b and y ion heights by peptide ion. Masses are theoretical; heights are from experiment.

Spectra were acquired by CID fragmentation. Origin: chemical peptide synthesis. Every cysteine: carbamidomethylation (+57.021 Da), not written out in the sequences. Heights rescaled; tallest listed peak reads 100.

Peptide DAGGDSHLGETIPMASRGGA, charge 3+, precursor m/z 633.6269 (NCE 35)
187.0713 1 b2
204.0979 1 y3
224.1192 1 y5^2
244.0928 1 b3
301.1143 1 b4
325.1580 1 y7^2
360.1990 2 y4
373.6843 64 y8^2
377.1617 1 b8^2
416.1412 1 b5
430.2263 2 y9^2
447.2310 4 y5
470.1938 1 b10^2
503.1732 4 b6
518.2681 12 y6
520.7176 11 b11^2
545.2715 6 y11^2
573.7822 4 y12^2
577.2596 44 b12^2
625.7860 4 b13^2
640.2321 1 b7
649.3086 7 y7
691.3063 6 b14^2
726.8248 6 b15^2
742.3698 4 y15^2
746.3614 100 y8
753.3162 3 b8
770.3408 5 b16^2
799.8832 1 y16^2
810.3376 3 b9
828.3939 4 y17^2
848.3914 16 b17^2
856.9047 6 y18^2
859.4454 2 y9
876.9021 3 b18^2
892.4232 2 y19^2
905.4128 6 b19^2
939.3802 2 b10
960.4931 1 y10
1040.4280 7 b11
1089.5358 1 y11
1146.5571 1 y12
1153.5120 24 b12
1259.6412 1 y13
1381.6052 1 b14

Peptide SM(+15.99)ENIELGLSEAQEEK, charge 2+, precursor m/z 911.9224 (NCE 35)
276.1554 1 y2
364.1173 2 b3
405.1980 5 y3
467.2298 1 y8^2
478.1602 5 b4
495.7405 1 y9^2
533.2566 5 y4
552.2826 1 y10^2
591.2443 19 b5
604.2937 14 y5
720.2869 13 b6
730.3674 1 y13^2
733.3363 16 y6
794.8887 3 y14^2
820.3683 60 y7
833.3710 24 b7
868.4064 2 y15^2
890.3924 8 b8
933.4524 16 y8
990.4738 100 y9
1003.4765 24 b9
1090.5085 8 b10
1103.5579 50 y10
1219.5511 5 b11
1232.6005 67 y11
1290.5883 7 b12
1345.6846 9 y12
1418.6467 7 b13
1459.7275 7 y13
1547.6893 5 b14
1588.7700 8 y14
1676.7319 5 b15

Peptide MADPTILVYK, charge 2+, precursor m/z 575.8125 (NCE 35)
203.0849 20 b2
310.1761 8 y2
318.1118 46 b3
318.2100 46 y5^2
368.7338 1 y6^2
409.2445 4 y3
415.1646 2 b4
417.2602 11 y7^2
474.7737 28 y8^2
510.2922 1 y9^2
516.2123 1 b5
522.3286 7 y4
629.2963 5 b6
635.4127 3 y5
736.4603 5 y6
742.3804 5 b7
833.5131 99 y7
841.4488 9 b8
948.5400 100 y8
1004.5121 3 b9
1019.5771 30 y9

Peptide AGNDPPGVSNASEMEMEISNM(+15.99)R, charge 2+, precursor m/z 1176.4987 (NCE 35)
436.1973 1 y3
455.1885 1 b5
523.2293 3 y4
552.2413 1 b6
636.3134 2 y5
708.3311 5 b8
722.2993 1 y12^2
765.3560 2 y6
779.3207 1 y13^2
795.3632 2 b9
822.8367 1 y14^2
872.3710 1 y15^2
896.3964 4 y7
909.4061 1 b10
949.4081 2 y17^2
980.4432 2 b11
997.9344 100 y18^2
1025.4391 3 y8
1055.4479 2 y19^2
1067.4752 1 b12
1112.4694 7 y20^2
1140.9801 1 y21^2
1156.4795 3 y9
1196.5178 2 b13
1285.5221 2 y10
1327.5583 2 b14
1372.5542 4 y11
1443.5913 3 y12
1456.6010 2 b15
1557.6342 3 y13
1587.6414 2 b16
1644.6663 10 y14
1716.6840 1 b17
1743.7346 1 y15
1800.7561 1 y16
1829.7681 3 b18
1897.8088 2 y17
1916.8000 1 b19
1994.8616 1 y18

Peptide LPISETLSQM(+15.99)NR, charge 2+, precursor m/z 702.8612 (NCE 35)
211.1441 9 b2
289.1619 5 y2
324.2282 11 b3
382.6896 1 y6^2
411.2602 5 b4
433.2134 1 y7^2
436.1973 16 y3
497.7347 1 y8^2
540.3028 16 b5
541.2507 3 y9^2
564.2559 27 y4
597.7928 7 y10^2
641.3505 19 b6
646.3192 79 y11^2
651.2879 100 y5
754.4345 19 b7
764.3719 42 y6
841.4666 7 b8
865.4196 63 y7
969.5251 8 b9
994.4622 33 y8
1081.4943 84 y9
1116.5605 4 b10
1194.5784 26 y10
1230.6035 5 b11
1291.6311 3 y11

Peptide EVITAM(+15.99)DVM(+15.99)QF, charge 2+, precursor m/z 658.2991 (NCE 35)
229.1183 21 b2
294.1448 78 y2
342.2024 36 b3
441.1802 75 y3
443.2500 17 b4
514.2871 16 b5
540.2487 26 y4
661.3225 3 b6
776.3495 24 b7
802.3110 27 y6
873.3481 26 y7
875.4179 56 b8
974.3958 73 y8
1022.4533 100 b9
1087.4799 28 y9
1150.5118 44 b10
1186.5482 1 y10

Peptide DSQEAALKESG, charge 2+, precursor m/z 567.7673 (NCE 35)
163.0713 4 y2
203.0663 1 b2
267.1501 1 y5^2
292.1139 15 y3
331.1248 3 b3
338.1872 1 y7^2
420.2089 92 y4
422.2140 4 b8^2
460.1674 14 b4
466.7378 14 y9^2
486.7353 18 b9^2
510.2538 3 y10^2
530.2513 100 b10^2
531.2045 18 b5
533.2930 34 y5
602.2416 28 b6
604.3301 32 y6
675.3672 22 y7
715.3257 96 b7
804.4098 14 y8
843.4207 23 b8
932.4683 3 y9
972.4633 65 b9
1059.4952 1 b10

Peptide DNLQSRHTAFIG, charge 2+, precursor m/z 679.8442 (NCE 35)
189.1234 1 y2
230.0771 2 b2
323.1714 1 y6^2
336.1918 1 y3
343.1612 1 b3
401.2219 1 y7^2
407.2289 1 y4
426.2096 1 b7^2
471.2198 2 b4
476.7334 7 b8^2
508.2766 2 y5
508.7672 2 y9^2
512.2520 24 b9^2
558.2518 2 b5
565.3093 4 y10^2
585.7861 100 b10^2
622.3307 10 y11^2
642.3282 82 b11^2
645.3355 4 y6
714.3529 3 b6
801.4366 2 y7
851.4119 6 b7
888.4686 5 y8
952.4595 4 b8
1016.5272 3 y9
1023.4966 6 b9
1129.6113 1 y10
1170.5651 4 b10

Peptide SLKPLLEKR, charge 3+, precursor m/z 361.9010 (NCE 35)
175.1190 31 y1
201.1234 32 b2
213.6392 1 b4^2
270.1812 3 b5^2
303.2139 60 y2
326.7232 4 b6^2
329.2183 2 b3
391.2445 1 b7^2
432.2565 100 y3
442.2898 10 y7^2
455.2920 4 b8^2
498.8318 24 y8^2
539.3552 57 b5
545.3406 39 y4
652.4392 10 b6
658.4246 12 y5
755.4774 34 y6
781.4818 3 b7
909.5768 1 b8

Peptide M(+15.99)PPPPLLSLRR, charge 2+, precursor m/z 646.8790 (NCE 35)
245.0954 1 b2
331.2201 1 y2
342.1482 1 b3
379.2558 2 y6^2
427.7822 4 y7^2
439.2010 1 b4
444.3041 1 y3
476.3085 10 y8^2
524.8349 100 y9^2
531.3362 2 y4
559.8232 2 b10^2
573.3613 17 y10^2
644.4202 1 y5
649.3378 1 b6
757.5043 1 y6
762.4219 1 b7
849.4539 1 b8
854.5571 4 y7
951.6098 13 y8
962.5380 1 b9
1048.6626 14 y9
1118.6390 9 b10
1145.7153 10 y10

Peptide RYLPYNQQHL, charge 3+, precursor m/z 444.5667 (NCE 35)
132.1019 2 y1
135.0840 1 y2^2
199.1133 1 y3^2
217.1315 2 b3^2
263.1426 3 y4^2
265.6579 40 b4^2
269.1608 5 y2
320.1641 25 y5^2
320.1717 25 b2
347.1896 15 b5^2
397.2194 12 y3
404.2110 14 b6^2
433.2558 100 b3
450.2221 2 y7^2
468.2403 8 b7^2
525.2780 19 y4
530.3085 12 b4
532.2696 4 b8^2
588.2958 1 y9^2
600.7991 3 b9^2
639.3209 31 y5
693.3719 17 b5
802.3842 3 y6
807.4148 2 b6
899.4370 1 y7

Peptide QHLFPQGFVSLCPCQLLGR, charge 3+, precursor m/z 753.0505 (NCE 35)
232.1404 7 y2
266.1248 1 b2
293.6872 1 y5^2
312.1686 1 b5^2
345.2245 8 y3
376.1979 1 b6^2
379.2088 2 b3
404.7086 2 b7^2
422.2289 24 y7^2
458.3085 7 y4
478.2429 12 b8^2
502.2442 26 y8^2
526.2772 6 b4
527.7771 17 b9^2
558.7863 7 y9^2
571.2931 17 b10^2
586.3671 5 y5
602.3022 11 y10^2
623.3300 4 b5
627.8351 17 b11^2
651.8365 8 y11^2
707.8505 95 b12^2
725.3707 13 y12^2
746.3978 3 y6
808.4100 5 b7
817.9107 4 y14^2
836.3922 4 b14^2
843.4506 100 y7
866.4371 12 y15^2
900.4214 7 b15^2
939.9713 4 y16^2
955.4785 10 b8
956.9635 11 b16^2
996.5133 3 y17^2
1003.4812 63 y8
1013.5055 43 b17^2
1042.0162 4 b18^2
1054.5469 14 b9
1065.0428 3 y18^2
1116.5653 8 y9
1141.5789 4 b10
1203.5973 12 y10
1254.6630 7 b11
1302.6656 3 y11
1414.6936 4 b12
1449.7341 1 y12
1506.7556 1 y13
1511.7463 1 b13
1671.7770 1 b14